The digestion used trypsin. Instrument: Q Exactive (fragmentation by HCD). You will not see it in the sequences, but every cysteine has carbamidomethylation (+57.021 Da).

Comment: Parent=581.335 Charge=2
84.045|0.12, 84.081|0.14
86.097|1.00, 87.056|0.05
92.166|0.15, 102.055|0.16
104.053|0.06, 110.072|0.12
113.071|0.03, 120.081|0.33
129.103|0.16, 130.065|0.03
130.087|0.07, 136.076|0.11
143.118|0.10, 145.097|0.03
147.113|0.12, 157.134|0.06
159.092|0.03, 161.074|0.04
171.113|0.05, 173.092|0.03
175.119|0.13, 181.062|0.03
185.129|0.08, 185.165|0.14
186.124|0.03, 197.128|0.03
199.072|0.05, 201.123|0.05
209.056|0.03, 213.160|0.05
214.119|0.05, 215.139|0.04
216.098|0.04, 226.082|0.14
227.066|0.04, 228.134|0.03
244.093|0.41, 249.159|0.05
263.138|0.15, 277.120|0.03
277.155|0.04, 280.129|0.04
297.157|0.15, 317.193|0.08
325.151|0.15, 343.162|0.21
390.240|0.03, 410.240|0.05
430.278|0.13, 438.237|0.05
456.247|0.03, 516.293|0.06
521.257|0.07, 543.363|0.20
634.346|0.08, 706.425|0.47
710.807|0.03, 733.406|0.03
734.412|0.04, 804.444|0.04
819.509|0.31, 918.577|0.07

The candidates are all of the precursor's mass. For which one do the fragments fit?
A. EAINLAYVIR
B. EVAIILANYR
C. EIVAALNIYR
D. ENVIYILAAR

Candidate D, ENVIYILAAR.

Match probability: 0.99
Annotation: 175.119 is y1, 317.193 is y3, 430.278 is y4, 543.363 is y5, 706.425 is y6, 819.509 is y7, 918.577 is y8, 244.093 is b2, 343.162 is b3, 456.247 is b4, 226.082 is b2-H2O, 227.066 is b2-NH3, 325.151 is b3-H2O, 438.237 is b4-H2O, 102.055 is a1, 216.098 is a2, 157.134 is int(LA-CO), 185.129 is int(LA), 185.165 is int(VI-CO), 186.124 is int(NV-CO), 213.160 is int(VI), 214.119 is int(NV), 249.159 is int(IY-CO), 277.155 is int(IY), 390.240 is int(IYI), 84.045 is Imm-E-H2O, 86.097 is Imm-L/I, 87.056 is Imm-N, 136.076 is Imm-Y